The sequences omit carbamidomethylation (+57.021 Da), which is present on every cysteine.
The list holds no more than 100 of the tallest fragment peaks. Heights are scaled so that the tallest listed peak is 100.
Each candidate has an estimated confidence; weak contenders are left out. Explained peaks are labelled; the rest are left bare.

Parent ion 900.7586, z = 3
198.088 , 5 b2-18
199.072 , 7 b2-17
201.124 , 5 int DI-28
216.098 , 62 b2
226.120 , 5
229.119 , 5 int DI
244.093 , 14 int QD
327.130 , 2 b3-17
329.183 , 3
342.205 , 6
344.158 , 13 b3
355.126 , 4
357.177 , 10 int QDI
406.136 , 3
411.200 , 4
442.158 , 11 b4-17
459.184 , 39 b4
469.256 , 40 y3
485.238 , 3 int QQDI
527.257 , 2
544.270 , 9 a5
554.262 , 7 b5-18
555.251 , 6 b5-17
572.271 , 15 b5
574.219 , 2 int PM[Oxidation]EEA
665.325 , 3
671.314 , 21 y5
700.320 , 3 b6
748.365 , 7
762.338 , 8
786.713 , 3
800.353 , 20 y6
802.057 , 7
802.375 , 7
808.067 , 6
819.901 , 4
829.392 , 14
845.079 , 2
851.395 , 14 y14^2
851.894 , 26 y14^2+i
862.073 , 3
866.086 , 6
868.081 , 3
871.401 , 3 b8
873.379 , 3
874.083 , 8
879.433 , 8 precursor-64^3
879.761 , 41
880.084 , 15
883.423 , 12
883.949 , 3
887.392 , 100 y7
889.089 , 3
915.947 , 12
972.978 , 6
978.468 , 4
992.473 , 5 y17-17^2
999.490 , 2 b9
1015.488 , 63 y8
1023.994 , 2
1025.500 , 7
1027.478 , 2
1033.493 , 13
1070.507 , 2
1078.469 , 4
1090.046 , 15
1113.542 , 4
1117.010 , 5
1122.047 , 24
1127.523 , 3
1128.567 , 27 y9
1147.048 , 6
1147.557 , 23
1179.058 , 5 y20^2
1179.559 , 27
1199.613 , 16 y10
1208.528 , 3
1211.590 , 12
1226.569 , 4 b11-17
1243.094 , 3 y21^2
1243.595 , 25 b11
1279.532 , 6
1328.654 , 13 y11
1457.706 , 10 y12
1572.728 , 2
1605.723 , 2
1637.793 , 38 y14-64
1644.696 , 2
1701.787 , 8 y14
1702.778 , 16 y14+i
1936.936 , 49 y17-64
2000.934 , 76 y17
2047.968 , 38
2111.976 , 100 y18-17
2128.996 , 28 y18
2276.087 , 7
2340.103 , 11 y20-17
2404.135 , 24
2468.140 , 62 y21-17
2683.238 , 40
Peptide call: SQQDIQGNKPM[Oxidation]EEALKSESDFFR (0.99)
Formula: C114H178N32O42S; Calculated mass: 2699.2497 Da; Share of listed intensity explained: 68%; Bond coverage: 16 of 22; Protein's organism: Sordaria macrospora

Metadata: Species of origin: Sordaria macrospora. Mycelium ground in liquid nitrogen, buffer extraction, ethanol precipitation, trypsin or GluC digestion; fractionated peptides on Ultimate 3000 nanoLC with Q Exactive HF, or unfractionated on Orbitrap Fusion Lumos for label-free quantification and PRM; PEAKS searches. The sample: strain: R19027 (wild type); genotype: wild type; genome: PRJNA391581; material: mycelium; time: 7 days; medium: BMM liquid medium; method: trypsin digestion, pH 8. Digestion was done with trypsin.